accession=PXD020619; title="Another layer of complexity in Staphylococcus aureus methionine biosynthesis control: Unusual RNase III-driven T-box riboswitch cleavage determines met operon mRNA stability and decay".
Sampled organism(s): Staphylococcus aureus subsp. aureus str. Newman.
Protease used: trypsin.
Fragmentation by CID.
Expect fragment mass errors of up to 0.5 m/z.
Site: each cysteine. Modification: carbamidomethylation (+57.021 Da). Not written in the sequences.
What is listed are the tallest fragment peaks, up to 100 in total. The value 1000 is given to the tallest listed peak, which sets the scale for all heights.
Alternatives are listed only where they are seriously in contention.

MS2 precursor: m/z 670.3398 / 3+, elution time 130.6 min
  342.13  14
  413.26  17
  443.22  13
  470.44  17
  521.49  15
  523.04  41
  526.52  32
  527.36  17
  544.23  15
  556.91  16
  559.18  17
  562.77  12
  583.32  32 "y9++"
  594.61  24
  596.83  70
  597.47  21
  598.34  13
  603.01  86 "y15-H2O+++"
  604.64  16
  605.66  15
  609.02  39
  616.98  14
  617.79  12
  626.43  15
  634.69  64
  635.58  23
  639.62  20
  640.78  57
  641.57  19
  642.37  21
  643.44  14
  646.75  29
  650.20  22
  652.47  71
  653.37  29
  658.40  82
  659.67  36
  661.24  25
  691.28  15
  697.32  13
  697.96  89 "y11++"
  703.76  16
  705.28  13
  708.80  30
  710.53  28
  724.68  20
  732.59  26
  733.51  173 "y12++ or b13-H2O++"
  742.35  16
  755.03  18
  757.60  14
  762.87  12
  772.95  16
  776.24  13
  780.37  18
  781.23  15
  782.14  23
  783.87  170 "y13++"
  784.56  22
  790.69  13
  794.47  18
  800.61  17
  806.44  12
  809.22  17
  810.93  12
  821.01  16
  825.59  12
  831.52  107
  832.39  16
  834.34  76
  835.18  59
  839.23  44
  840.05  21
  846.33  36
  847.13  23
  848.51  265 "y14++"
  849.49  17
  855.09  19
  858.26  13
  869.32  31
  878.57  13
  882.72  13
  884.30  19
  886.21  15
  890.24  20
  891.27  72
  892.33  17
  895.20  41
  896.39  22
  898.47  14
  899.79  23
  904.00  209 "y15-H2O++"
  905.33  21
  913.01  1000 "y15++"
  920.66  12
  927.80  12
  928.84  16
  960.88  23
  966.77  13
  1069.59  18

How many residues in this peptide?
Length: 17 residues.

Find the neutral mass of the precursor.
2007.998 Da, from (m/z − 1.00728) × 3.

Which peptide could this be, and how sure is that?
#1 AIEETANDIIHYIEQNK(+8), probability 0.99

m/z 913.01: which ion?
The peak at m/z 913.01 is y15++: the last 15 residues (EETANDIIHYIEQNK), charge 2+.

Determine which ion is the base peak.
At m/z 913.01 the ion is y15++, which denotes the last 15 residues (EETANDIIHYIEQNK), charge 2+.

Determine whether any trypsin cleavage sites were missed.
No missed sites.